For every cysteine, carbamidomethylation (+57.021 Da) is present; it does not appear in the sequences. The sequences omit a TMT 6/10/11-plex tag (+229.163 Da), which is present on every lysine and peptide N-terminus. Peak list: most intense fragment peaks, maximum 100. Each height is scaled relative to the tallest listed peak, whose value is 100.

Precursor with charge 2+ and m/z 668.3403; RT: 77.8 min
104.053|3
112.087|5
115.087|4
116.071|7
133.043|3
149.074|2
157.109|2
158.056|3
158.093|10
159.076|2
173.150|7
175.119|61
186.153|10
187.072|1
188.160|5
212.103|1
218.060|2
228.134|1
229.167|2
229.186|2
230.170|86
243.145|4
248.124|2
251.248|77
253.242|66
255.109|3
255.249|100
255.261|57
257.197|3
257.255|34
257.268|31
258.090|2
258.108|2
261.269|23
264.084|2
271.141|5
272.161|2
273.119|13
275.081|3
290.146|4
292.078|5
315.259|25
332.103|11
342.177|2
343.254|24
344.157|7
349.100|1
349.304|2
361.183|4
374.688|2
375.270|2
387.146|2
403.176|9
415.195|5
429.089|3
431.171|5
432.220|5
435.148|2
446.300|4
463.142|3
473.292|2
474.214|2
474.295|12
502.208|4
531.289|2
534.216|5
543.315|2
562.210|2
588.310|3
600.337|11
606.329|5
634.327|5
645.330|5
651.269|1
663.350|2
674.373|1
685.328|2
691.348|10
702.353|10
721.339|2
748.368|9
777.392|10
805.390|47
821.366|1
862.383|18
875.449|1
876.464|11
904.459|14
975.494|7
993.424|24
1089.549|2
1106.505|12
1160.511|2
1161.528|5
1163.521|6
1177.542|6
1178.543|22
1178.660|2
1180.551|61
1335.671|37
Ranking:
* LMCGGGVAADR	near certain, 99%
Modifications: only the fixed ones
Molecular formula: C51[13C]4H95N16[15N]O17S2
Calculated mass: 1334.6638 Da
Error: +1.7 ppm
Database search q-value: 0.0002
Interpreted peaks: 175.119 y1 +R, 290.146 y2 +D, 361.183 y3 +A, 432.220 y4 +A, 531.289 y5 +V, 588.310 y6 +G, 645.330 y7 +G, 702.353 y8 +G, 862.383 y9 +C, 993.424 y10 +M, 343.254 b1 +L, 474.295 b2 +M, 634.327 b3 +C, 691.348 b4 +G, 748.368 b5 +G, 805.390 b6 +G, 904.459 b7 +V, 975.494 b8 +A, 157.109 y1-H2O, 158.093 y1-NH3, 273.119 y2-NH3, 344.157 y3-NH3, 415.195 y4-NH3, 685.328 y8-NH3, 315.259 a1, 446.300 a2, 606.329 a3, 663.350 a4, 777.392 a6, 876.464 a7, 1335.671 precursor, 228.134 int(GVA), 258.108 int(AAD), 271.141 int(GGGV), 275.081 int(CGG), 332.103 int(CGGG), 349.100 int(MCG), 104.053 Imm-M, 112.087 Imm-R-NH3, 133.043 Imm-C(cam), 230.170 tag ion

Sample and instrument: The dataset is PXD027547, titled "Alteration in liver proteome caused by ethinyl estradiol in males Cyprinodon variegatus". Species: Cyprinodon variegatus. The sample: run type: fraction series; material: liver; sex: male; TMT mix: 5 ethinyl estradiol 100 ng/L pools and 5 solvent control (DMSO) pools; time: 7 days exposure. Digestion of the proteins employed trypsin. Acquired on LTQ Orbitrap Elite.